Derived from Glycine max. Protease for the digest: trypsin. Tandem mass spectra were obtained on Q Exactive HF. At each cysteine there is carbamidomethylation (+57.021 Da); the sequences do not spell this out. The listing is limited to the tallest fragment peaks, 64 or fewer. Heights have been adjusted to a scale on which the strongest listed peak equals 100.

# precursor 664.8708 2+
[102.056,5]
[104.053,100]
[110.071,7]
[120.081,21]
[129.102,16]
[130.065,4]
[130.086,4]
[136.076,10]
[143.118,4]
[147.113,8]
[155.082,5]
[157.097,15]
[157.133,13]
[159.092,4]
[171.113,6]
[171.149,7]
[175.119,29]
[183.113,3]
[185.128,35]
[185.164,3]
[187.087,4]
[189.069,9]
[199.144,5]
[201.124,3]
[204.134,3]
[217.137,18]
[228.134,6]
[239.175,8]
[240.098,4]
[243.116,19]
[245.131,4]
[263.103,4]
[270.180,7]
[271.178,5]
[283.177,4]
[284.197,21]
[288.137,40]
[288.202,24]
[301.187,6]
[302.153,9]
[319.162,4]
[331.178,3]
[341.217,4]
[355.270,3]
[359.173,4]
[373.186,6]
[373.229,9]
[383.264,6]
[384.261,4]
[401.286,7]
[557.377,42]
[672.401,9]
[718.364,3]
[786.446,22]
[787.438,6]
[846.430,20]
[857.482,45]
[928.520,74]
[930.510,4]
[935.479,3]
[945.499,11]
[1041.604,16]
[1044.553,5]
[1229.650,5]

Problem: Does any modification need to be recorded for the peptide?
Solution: No, none.

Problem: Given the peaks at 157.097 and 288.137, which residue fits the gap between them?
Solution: Between the peaks lies a gap of 131.040, matching methionine (M), for which the residue mass is 131.040.

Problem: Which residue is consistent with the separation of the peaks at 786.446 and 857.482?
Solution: Here the gap is 71.036, a match for alanine (A) with its residue mass of 71.037.

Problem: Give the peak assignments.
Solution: 104.05 [immonium M], 129.10 [a2], 157.10 [b2], 175.12 [y1], 189.07 [int GM], 217.14 [int MI-CO], 245.13 [int MI], 270.18 [int GVL], 271.18 [y2-NH3], 288.14 [b3], 288.20 [y2], 302.15 [int GMI], 384.26 [y3-NH3], 401.29 [y3], 557.38 [y5], 672.40 [y6], 786.45 [y7], 857.48 [y8], 928.52 [y9], 1041.60 [y10]

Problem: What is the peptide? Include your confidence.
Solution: VGMIAANDGVLLR (almost certain)
Likely also present: IAVVVGAVTDDIR, 2+, precursor 664.38. Ions: 185.13 [b2], 284.20 [b3], 383.26 [b4], 846.43 [y8], 945.50 [y9]